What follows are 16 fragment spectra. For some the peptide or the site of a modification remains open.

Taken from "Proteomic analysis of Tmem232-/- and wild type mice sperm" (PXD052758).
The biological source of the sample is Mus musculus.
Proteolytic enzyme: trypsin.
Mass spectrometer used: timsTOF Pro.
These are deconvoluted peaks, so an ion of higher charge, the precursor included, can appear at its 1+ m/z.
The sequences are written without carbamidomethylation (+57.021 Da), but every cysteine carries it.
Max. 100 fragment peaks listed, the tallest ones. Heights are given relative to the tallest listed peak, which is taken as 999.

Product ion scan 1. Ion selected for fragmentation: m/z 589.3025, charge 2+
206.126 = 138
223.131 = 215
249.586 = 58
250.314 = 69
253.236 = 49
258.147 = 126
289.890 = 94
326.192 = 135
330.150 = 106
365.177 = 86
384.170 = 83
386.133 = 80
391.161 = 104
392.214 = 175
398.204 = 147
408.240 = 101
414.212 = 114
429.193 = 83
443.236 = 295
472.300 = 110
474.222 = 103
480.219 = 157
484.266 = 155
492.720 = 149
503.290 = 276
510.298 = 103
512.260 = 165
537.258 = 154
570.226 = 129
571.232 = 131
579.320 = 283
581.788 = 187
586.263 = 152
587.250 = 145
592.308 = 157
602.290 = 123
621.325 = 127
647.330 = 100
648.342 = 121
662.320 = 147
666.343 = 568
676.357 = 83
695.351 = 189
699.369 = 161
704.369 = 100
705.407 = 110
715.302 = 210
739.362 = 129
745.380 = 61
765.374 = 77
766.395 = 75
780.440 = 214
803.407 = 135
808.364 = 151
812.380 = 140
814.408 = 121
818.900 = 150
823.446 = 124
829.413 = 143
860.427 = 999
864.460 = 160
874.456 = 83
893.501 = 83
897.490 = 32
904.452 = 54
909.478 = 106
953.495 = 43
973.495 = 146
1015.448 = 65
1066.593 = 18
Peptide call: GFIGHYLDQK - secure, 99%
Mods: none
Monoisotopic mass: 1176.5928 Da
Mass error: -2.0 ppm
Matched intensity: 28%
Protein match: ATP-citrate synthase (Acly, Q91V92)
Protein positions: 1058-1067
Fragment matches: 503.290 = y4; 666.343 = y5 +Y; 803.407 = y6 +H; 860.427 = y7 +G; 973.495 = y8 +I; 512.260 = b5; 258.147 = y2-17; 648.342 = y5-18; 484.266 = a5; 414.212 = internal HYL

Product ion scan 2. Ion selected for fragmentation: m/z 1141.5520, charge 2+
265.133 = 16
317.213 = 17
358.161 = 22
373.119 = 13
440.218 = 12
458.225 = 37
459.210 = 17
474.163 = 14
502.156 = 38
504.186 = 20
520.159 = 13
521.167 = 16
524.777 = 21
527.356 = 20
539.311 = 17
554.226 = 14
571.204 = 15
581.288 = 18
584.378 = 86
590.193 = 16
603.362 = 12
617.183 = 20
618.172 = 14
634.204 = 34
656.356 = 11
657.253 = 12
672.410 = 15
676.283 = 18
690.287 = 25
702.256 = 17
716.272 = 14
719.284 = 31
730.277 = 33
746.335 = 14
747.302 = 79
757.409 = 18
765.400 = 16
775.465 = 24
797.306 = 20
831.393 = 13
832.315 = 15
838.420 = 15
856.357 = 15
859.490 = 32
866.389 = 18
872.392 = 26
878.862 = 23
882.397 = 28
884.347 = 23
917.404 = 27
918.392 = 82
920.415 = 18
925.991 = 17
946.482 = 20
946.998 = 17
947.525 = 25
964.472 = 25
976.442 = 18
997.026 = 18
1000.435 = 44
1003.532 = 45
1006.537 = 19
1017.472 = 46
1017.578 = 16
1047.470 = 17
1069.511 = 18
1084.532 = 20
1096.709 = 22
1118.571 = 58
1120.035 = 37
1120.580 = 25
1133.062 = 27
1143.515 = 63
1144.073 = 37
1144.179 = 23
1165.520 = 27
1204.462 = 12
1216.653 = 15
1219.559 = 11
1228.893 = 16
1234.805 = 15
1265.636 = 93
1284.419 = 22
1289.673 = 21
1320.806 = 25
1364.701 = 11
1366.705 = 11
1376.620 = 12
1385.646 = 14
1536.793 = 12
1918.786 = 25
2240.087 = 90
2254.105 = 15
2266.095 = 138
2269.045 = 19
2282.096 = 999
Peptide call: CETENIK[+43.0058]VFDGSSTSGPLLGK - probable, 90%
Mods: carbamylation on K7
Monoisotopic mass: 2281.0896 Da
Mass error: -0.1 ppm
Matched intensity: 53%
Protein match: CUB and zona pellucida-like domain-containing protein 1 (Cuzd1, P70412)
Protein positions: 85-105
Fragment matches: 317.213 = y3 +LGK; 527.356 = y5 +PL; 584.378 = y6 +G; 859.490 = y9 +STS; 1003.532 = y11 +GS; 1118.571 = y12 +D; 1265.636 = y13 +F; 1364.701 = y14 +V; 946.482 = y18^2; 997.026 = y19^2 +T; 634.204 = b5; 747.302 = b6 +I; 918.392 = b7 +K[+43.0058]; 1017.472 = b8 +V; 373.119 = b3-18; 502.156 = b4-18; 617.183 = b5-17; 730.277 = b6-17; 1000.435 = b8-17; 2282.096 = precursor; 458.225 = internal TENI

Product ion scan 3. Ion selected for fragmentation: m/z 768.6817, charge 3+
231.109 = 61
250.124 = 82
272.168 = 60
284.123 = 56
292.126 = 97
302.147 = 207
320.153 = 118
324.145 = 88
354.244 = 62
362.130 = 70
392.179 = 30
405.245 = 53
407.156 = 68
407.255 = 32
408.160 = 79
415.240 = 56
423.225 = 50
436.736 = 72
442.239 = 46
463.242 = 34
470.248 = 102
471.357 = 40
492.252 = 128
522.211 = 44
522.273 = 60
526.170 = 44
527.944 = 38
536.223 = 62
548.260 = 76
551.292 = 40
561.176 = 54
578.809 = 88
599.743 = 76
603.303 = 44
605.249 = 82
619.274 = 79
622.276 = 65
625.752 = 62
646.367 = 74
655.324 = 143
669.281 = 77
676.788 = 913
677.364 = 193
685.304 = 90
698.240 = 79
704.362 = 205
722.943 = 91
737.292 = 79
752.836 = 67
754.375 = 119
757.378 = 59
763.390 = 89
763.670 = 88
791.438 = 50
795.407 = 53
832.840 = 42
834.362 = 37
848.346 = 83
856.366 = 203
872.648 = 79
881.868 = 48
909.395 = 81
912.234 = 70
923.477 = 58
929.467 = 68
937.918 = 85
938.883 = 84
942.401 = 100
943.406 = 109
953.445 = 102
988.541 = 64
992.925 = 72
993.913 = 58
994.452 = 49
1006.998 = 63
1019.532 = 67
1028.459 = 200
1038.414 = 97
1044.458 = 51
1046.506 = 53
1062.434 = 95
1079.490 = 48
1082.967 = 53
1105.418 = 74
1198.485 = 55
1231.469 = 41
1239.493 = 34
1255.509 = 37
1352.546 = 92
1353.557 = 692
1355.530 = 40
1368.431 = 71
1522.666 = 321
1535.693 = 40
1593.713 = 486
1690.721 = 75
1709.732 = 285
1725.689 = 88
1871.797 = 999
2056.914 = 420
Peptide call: FTAIYDAGIPGHMCN[+0.9840]GQWHK - probable, 95%
Mods: deamidation on N15
Monoisotopic mass: 2303.0252 Da
Mass error: -0.8 ppm
Matched intensity: 37%
Protein match: Laminin subunit alpha-2 (Lama2, Q60675)
Protein positions: 3004-3023
Fragment matches: 470.248 = y3 +WHK; 655.324 = y5 +GQ; 1198.485 = y9; 599.743 = y9^2; 1255.509 = y10 +G; 1352.546 = y11 +P; 676.788 = y11^2; 1522.666 = y13 +GI; 1593.713 = y14 +A; 1871.797 = y16 +YD; 992.925 = y17^2 +I; 1028.459 = y18^2 +A; 1690.721 = y15-18; 231.109 = b2-18; 302.147 = b3-18; 415.240 = b4-18; 909.395 = b17-17^2; 392.179 = internal IYD; 407.156 = internal YDAG; 698.240 = internal PGHMCN[+0.9840]

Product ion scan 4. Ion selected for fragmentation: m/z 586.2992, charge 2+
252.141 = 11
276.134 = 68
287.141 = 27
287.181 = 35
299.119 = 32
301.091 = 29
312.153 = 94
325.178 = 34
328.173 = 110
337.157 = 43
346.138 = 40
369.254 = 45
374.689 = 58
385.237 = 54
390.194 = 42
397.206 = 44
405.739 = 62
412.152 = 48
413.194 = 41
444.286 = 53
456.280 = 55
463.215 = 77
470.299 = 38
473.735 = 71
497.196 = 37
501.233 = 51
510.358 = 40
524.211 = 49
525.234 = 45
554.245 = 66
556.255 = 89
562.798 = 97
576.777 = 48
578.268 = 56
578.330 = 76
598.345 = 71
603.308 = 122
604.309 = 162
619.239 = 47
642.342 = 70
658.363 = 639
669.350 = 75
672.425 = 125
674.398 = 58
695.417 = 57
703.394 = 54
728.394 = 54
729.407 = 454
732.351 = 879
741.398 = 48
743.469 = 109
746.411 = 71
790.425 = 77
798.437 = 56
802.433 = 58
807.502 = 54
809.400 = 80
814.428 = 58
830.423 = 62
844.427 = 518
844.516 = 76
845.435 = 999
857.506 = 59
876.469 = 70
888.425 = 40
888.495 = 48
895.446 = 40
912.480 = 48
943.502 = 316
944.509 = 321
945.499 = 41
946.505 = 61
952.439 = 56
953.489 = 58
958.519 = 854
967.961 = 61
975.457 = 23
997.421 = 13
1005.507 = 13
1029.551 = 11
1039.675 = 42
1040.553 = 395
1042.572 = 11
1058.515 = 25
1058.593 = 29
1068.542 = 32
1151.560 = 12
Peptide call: MPVDAPLCLR - secure, 99%
Mods: only the fixed ones
Monoisotopic mass: 1170.5889 Da
Mass error: -4.3 ppm
Matched intensity: 30%
Protein match: Fibromodulin (Fmod, P50608)
Protein positions: 360-369
Fragment matches: 658.363 = y5; 729.407 = y6 +A; 844.427 = y7 +D; 943.502 = y8 +V; 1040.553 = y9 +P; 328.173 = b3 +MPV; 312.153 = internal PVD; 397.206 = internal DAPL; 944.509 = y8+i

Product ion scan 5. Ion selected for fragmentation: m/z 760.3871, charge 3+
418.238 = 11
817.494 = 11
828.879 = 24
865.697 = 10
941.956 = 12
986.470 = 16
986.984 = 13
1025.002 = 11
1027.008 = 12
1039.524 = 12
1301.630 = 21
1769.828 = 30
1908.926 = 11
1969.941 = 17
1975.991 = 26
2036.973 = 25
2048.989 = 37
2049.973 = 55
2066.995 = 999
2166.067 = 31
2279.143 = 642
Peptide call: IVPSIIGVNNQECGYILPVR with a calcium ion in place of two protons (+37.947 Da); the site is not settled - uncertain, 40%
Fragment matches: 817.494 = y7; 828.879 = y14^2; 1769.828 = y15 +I; 941.956 = y16^2 +I; 1969.941 = y17 +S; 2066.995 = y18 +P; 2166.067 = y19 +V; 1908.926 = b17; 2048.989 = y18-18; 2049.973 = y18-17; 1025.002 = y18-18^2; 2279.143 = precursor

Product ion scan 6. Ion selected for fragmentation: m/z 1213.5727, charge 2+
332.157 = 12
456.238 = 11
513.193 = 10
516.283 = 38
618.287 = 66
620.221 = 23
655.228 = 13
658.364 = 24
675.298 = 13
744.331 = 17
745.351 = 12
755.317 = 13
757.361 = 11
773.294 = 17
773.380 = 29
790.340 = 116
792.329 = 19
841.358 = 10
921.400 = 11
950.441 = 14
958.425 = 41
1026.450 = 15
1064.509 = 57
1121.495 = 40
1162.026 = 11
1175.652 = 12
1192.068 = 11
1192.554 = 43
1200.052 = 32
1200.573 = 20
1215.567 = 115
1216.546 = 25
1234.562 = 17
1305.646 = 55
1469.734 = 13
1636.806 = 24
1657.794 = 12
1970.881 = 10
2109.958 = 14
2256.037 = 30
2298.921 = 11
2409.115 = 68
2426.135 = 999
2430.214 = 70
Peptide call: GLFQGDGDPAYLQYQDAANNLR - secure, 99%
Mods: none
Monoisotopic mass: 2425.1299 Da
Mass error: +0.4 ppm
Matched intensity: 73%
Protein match: Protein disulfide-isomerase A4 (Pdia4, P08003)
Protein positions: 303-324
Fragment matches: 516.283 = y4; 658.364 = y6 +AA; 773.380 = y7 +D; 1064.509 = y9 +YQ; 1192.554 = y10 +Q; 1305.646 = y11 +L; 1636.806 = y14 +PAY; 2256.037 = y20; 618.287 = b6; 675.298 = b7 +G; 790.340 = b8 +D; 958.425 = b10 +PA; 1121.495 = b11 +Y; 1234.562 = b12 +L; 1216.546 = b12-18; 2426.135 = precursor; 332.157 = internal PAY

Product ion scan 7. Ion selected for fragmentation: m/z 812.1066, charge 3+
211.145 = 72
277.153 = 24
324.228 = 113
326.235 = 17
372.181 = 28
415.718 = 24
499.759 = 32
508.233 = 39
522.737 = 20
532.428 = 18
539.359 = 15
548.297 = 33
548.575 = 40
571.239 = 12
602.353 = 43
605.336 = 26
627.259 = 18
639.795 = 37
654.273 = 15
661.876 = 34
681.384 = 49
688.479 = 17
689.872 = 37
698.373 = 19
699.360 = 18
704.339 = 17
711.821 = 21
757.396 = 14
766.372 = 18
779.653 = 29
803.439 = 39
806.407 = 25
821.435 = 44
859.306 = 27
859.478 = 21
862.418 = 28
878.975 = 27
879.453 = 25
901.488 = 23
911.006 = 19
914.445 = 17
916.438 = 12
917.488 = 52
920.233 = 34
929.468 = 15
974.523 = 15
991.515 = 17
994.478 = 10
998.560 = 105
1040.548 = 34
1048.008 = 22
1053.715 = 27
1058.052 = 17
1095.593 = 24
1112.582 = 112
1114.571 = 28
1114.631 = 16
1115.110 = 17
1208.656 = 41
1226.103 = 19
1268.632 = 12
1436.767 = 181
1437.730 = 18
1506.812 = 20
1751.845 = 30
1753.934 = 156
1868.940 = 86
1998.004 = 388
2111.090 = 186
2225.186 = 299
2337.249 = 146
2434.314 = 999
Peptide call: PLLIEDIREELDPALDNVLEK - secure, 99%
Mods: none
Monoisotopic mass: 2433.3003 Da
Mass error: -0.9 ppm
Matched intensity: 63%
Protein match: Dynein axonemal heavy chain 8 (Dnah8, Q91XQ0)
Protein positions: 3752-3772
Fragment matches: 602.353 = y5; 901.488 = y8 +ALD; 998.560 = y9 +P; 1753.934 = y15; 1868.940 = y16 +D; 1998.004 = y17 +E; 2111.090 = y18 +I; 1112.582 = y19^2 +L; 2337.249 = y20 +L; 211.145 = b2 +PL; 324.228 = b3 +L; 681.384 = b6 +IED; 1208.656 = b10; 1436.767 = b12 +LD; 859.478 = b15^2 +PAL; 699.360 = y6-18; 2434.314 = precursor

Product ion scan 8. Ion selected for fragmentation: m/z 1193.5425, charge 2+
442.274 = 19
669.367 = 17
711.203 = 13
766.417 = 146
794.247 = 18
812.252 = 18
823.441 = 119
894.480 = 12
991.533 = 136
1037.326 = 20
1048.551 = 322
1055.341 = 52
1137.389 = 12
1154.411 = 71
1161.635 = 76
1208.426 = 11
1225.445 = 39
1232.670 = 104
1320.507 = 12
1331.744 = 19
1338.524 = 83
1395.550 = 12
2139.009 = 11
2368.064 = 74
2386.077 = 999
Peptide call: SCSCSETNEVALGPAGPP[+15.9949]GGPGLR - favoured, 65%; SCSCSETNEVALGPAGPPGGP[+15.9949]GLR - outside chance, 5%
Too few site-determining ions to place the modification firmly.
Fragment matches for the first candidate: 442.274 = y4; 669.367 = y7 +P[+15.9949]GG; 766.417 = y8 +P; 823.441 = y9 +G; 894.480 = y10 +A; 991.533 = y11 +P; 1048.551 = y12 +G; 1161.635 = y13 +L; 1232.670 = y14 +A; 1331.744 = y15 +V; 2139.009 = y22; 711.203 = b6; 812.252 = b7 +T; 1055.341 = b9 +NE; 1154.411 = b10 +V; 1225.445 = b11 +A; 1338.524 = b12 +L; 1395.550 = b13 +G; 794.247 = b7-18; 1037.326 = b9-18; 1137.389 = b10-17; 1208.426 = b11-17; 1320.507 = b12-18; 2386.077 = precursor

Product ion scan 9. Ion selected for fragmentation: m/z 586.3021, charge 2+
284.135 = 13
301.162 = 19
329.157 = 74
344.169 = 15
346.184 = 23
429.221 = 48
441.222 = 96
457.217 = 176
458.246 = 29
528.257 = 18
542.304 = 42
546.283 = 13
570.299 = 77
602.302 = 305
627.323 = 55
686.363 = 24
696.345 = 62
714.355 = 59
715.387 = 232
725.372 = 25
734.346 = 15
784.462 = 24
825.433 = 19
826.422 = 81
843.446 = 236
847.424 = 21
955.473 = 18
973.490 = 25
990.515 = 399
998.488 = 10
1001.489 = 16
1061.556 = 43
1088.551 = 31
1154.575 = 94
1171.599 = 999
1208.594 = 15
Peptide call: no confident match

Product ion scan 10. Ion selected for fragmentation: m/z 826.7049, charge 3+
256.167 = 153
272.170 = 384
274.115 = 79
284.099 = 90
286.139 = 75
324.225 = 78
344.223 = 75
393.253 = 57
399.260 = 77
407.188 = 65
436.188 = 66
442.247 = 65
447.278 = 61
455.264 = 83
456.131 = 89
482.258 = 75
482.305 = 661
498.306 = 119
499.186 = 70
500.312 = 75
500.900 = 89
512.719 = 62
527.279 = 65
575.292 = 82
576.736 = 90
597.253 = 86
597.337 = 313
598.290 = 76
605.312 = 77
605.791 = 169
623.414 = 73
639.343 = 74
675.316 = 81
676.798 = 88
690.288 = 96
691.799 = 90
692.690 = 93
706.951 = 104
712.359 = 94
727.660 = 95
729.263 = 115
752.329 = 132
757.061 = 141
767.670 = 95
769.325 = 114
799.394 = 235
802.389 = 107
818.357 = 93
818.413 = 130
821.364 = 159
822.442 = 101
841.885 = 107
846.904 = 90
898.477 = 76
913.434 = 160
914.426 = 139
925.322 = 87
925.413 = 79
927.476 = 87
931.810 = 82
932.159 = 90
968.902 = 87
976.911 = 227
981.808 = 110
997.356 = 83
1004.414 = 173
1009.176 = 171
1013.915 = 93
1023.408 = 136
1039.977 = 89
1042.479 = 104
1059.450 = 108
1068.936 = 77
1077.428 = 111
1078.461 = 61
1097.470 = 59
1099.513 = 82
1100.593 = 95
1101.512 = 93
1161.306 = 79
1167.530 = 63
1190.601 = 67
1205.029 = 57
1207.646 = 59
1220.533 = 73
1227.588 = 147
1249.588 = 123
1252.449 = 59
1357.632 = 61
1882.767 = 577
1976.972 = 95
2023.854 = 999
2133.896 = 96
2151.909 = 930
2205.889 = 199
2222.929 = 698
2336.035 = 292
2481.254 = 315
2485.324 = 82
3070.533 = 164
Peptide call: AALAQAADCEVEQWNSDDPIPR with a sodium ion in place of a proton (+21.982 Da) (unlocalised) - probable, 90%
Protein match: Glyoxylate reductase/hydroxypyruvate reductase (Grhpr, Q91Z53)
Protein positions: 21-42
Fragment matches: 272.170 = y2 +PR; 482.305 = y4 +PI; 799.394 = y7 +SDD; 913.434 = y8 +N; 1099.513 = y9 +W; 1227.588 = y10 +Q; 976.911 = y16^2; 2023.854 = y17 +A; 2151.909 = y18 +Q; 2222.929 = y19 +A; 2336.035 = y20 +L; 256.167 = b3 +AAL; 455.264 = b5 +AQ; 597.337 = b7 +AA; 712.359 = b8 +D; 1023.408 = b10 +CE[+21.9819]; 2133.896 = y18-18; 2205.889 = y19-17

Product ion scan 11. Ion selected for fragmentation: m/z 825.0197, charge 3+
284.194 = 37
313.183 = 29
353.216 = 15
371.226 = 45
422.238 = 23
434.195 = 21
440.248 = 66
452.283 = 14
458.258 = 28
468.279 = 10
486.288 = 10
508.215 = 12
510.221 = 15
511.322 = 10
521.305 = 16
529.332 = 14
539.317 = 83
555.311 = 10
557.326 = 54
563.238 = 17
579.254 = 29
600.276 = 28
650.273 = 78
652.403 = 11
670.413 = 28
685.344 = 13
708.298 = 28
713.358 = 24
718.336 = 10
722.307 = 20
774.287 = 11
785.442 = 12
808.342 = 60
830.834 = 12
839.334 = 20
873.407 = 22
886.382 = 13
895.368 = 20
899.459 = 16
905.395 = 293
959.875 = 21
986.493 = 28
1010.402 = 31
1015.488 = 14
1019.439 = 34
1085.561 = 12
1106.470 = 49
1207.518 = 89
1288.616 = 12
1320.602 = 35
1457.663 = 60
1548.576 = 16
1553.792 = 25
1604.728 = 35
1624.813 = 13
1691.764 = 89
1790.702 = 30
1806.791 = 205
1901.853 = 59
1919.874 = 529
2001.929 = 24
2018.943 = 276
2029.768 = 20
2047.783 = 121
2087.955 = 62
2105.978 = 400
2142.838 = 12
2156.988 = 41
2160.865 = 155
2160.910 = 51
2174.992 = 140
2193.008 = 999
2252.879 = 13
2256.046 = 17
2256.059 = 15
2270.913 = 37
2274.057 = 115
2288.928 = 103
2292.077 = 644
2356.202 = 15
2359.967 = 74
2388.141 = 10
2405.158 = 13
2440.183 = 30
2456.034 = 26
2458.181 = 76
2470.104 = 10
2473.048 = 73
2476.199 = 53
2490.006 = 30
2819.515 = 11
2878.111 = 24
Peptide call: IAQLEEELEEEQGNMEAMSDR with a sodium ion in place of a proton (+21.982 Da) (unlocalised) - uncertain, 40%
Fragment matches: 508.215 = y4; 579.254 = y5 +A; 708.298 = y6 +E; 839.334 = y7 +M; 1010.402 = y9 +GN; 774.287 = y13^2; 830.834 = y14^2 +L; 959.875 = y16^2 +EE; 2047.783 = y17 +E; 2160.865 = y18 +L; 2288.928 = y19 +Q; 2359.967 = y20 +A; 313.183 = b3 +IAQ; 555.311 = b5 +LE; 2029.768 = y17-18; 2142.838 = y18-18; 2270.913 = y19-18; 2473.048 = precursor

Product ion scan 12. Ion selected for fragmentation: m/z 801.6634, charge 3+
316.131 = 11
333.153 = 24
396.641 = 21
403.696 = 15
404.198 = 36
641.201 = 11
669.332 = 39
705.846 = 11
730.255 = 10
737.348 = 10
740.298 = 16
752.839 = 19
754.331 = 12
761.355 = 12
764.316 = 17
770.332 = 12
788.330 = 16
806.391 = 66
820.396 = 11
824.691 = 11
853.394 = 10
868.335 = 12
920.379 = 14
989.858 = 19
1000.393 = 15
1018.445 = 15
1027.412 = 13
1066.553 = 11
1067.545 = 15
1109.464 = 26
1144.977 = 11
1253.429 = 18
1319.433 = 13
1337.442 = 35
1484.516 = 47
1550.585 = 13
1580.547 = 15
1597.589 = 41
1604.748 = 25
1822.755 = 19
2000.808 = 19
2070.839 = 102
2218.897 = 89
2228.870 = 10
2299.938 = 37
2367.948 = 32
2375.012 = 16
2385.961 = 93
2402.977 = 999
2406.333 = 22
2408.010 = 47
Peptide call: NAFACFDEEASGFIHEDHLR + a potassium ion in place of a proton (+37.956 Da) (site open) - probable, 90%
Protein match: Myosin regulatory light polypeptide 9 (Myl9, Q9CQ19)
Protein positions: 105-124
Fragment matches: 669.332 = y5; 806.391 = y6 +H; 403.696 = y6^2; 1066.553 = y8 +FI; 705.846 = y12^2; 920.379 = y15^2 +FD[+37.9559]E; 1000.393 = y16^2 +C; 2070.839 = y17 +A; 1109.464 = y18^2 +F; 1144.977 = y19^2 +A; 333.153 = b3 +NAF; 404.198 = b4 +A; 1337.442 = b12; 1484.516 = b13 +F; 1597.589 = b14 +I; 989.858 = b17^2 +HED; 2228.870 = b19 +HL; 761.355 = y13-18^2; 1822.755 = y15-17; 1027.412 = y17-17^2; 316.131 = b3-17; 1319.433 = b12-18; 1580.547 = b14-17; 2402.977 = precursor

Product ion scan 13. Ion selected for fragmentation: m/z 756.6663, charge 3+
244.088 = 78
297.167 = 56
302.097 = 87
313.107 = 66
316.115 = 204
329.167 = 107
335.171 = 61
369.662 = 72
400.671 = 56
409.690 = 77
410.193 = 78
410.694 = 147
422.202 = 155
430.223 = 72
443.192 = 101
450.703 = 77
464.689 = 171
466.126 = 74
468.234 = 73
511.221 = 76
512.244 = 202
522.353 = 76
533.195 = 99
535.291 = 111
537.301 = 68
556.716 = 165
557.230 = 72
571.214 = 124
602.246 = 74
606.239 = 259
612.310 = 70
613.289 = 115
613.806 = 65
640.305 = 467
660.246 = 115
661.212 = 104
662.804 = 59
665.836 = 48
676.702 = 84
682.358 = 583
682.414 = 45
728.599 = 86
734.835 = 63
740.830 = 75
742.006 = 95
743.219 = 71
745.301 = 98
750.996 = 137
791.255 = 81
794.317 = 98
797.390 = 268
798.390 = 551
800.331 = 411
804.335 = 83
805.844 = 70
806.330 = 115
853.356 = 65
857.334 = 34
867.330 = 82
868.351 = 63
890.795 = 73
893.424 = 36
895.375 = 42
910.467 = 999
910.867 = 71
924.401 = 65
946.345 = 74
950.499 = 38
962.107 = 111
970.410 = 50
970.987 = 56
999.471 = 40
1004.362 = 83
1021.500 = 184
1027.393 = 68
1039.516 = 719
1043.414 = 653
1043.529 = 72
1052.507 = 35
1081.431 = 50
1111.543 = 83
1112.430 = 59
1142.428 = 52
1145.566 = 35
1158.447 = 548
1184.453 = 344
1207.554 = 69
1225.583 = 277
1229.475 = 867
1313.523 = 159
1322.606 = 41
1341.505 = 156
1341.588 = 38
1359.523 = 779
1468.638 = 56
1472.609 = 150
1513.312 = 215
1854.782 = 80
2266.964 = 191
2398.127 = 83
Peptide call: RPEEQCQDN[+0.9840]AELDFISGMK - secure, 99%
Mods: deamidation on N9
Monoisotopic mass: 2266.9834 Da
Mass error: -2.8 ppm
Matched intensity: 53%
Protein match: A-kinase anchor protein 4 (Akap4, Q60662)
Protein positions: 671-689
Fragment matches: 335.171 = y3 +GMK; 422.202 = y4 +S; 535.291 = y5 +I; 682.358 = y6 +F; 797.390 = y7 +D; 910.467 = y8 +L; 1039.516 = y9 +E; 1225.583 = y11 +N[+0.9840]A; 613.289 = y11^2; 1468.638 = y13 +QD; 734.835 = y13^2; 512.244 = b4; 640.305 = b5 +Q; 800.331 = b6 +C; 400.671 = b6^2; 1043.414 = b8 +QD; 1158.447 = b9 +N[+0.9840]; 1229.475 = b10 +A; 1021.500 = y9-18; 1207.554 = y11-18; 1322.606 = y12-18; 805.844 = y14-18^2; 806.330 = y14-17^2; 571.214 = b9-17^2; 606.239 = b10-18^2; 1341.505 = b11-17; 612.310 = a5; 750.996 = precursor-17^3; 302.097 = internal DN[+0.9840]A; 316.115 = internal N[+0.9840]AE

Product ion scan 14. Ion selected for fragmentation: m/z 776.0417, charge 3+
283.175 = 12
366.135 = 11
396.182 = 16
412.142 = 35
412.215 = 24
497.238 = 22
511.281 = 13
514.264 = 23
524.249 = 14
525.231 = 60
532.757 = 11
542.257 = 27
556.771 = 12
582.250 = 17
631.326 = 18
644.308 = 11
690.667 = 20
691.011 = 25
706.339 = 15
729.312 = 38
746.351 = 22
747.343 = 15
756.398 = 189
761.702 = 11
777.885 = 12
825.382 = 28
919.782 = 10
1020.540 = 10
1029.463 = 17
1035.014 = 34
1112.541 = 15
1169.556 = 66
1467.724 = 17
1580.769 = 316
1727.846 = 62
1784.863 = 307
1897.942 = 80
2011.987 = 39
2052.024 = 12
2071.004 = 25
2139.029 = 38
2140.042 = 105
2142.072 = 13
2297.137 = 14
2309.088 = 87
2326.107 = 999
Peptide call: GEAGNIGFP[+15.9949]GP[+15.9949]KGPSGDP[+15.9949]GKPGER - uncertain, 40%; GEAGNIGFP[+15.9949]GP[+15.9949]KGPSGDPGKP[+15.9949]GER - outside chance, 35%
Too few site-determining ions to place the modification firmly.
Fragment matches for the first candidate: 756.398 = y7; 1112.541 = y11; 556.771 = y11^2; 1169.556 = y12 +G; 1467.724 = y15 +GP[+15.9949]K; 1580.769 = y16 +P[+15.9949]; 1727.846 = y17 +F; 1784.863 = y18 +G; 1897.942 = y19 +I; 2011.987 = y20 +N; 1035.014 = y21^2 +G; 2140.042 = y22 +A; 542.257 = b6; 746.351 = b8 +GF; 1029.463 = b11 +P[+15.9949]GP[+15.9949]; 412.142 = b5-17; 524.249 = b6-18; 525.231 = b6-17; 582.250 = b7-17; 514.264 = a6; 2326.107 = precursor; 283.175 = internal KGP

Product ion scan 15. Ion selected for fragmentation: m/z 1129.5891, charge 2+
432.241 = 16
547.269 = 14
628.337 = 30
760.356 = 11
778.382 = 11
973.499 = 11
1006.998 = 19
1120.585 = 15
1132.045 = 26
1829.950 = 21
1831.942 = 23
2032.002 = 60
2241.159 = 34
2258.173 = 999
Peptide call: IISN[+0.9840]NLSNIEELKEIDADVK - favoured, 65%; IISNN[+0.9840]LSNIEELKEIDADVK - outside chance, 10%; IISNNLSN[+0.9840]IEELKEIDADVK - outside chance, 10%
Too few site-determining ions to place the modification firmly.
Protein match: Pyruvate dehydrogenase E1 component subunit alpha, testis-specific form, mitochondrial (Pdha2, P35487)
Protein positions: 325-344
Fragment matches for the first candidate: 432.241 = y4; 547.269 = y5 +D; 1829.950 = y16; 2032.002 = y18 +SN[+0.9840]; 1006.998 = b18^2; 1120.585 = precursor-18^2; 2258.173 = precursor

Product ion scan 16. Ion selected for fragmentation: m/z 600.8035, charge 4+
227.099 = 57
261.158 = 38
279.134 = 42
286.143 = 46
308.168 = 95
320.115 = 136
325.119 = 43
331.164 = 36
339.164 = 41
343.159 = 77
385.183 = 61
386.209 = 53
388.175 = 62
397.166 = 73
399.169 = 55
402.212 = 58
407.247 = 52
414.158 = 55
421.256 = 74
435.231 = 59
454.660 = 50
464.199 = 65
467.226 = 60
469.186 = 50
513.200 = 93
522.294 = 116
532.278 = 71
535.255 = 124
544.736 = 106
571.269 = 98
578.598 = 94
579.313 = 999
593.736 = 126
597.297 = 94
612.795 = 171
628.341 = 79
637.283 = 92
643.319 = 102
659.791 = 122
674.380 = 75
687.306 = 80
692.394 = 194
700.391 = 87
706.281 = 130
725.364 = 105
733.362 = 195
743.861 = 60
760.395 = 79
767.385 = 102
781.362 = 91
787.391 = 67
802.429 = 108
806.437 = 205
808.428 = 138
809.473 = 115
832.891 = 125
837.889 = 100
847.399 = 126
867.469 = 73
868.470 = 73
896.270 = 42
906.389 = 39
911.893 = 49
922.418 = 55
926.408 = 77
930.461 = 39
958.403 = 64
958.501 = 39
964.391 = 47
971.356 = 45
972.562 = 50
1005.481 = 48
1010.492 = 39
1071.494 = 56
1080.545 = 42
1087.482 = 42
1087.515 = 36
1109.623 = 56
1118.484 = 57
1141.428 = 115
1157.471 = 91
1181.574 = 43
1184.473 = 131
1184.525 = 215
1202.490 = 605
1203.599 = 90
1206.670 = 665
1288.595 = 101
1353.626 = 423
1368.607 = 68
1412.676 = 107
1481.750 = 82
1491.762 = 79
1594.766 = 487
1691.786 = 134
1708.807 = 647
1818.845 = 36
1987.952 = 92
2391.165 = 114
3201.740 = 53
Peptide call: unassigned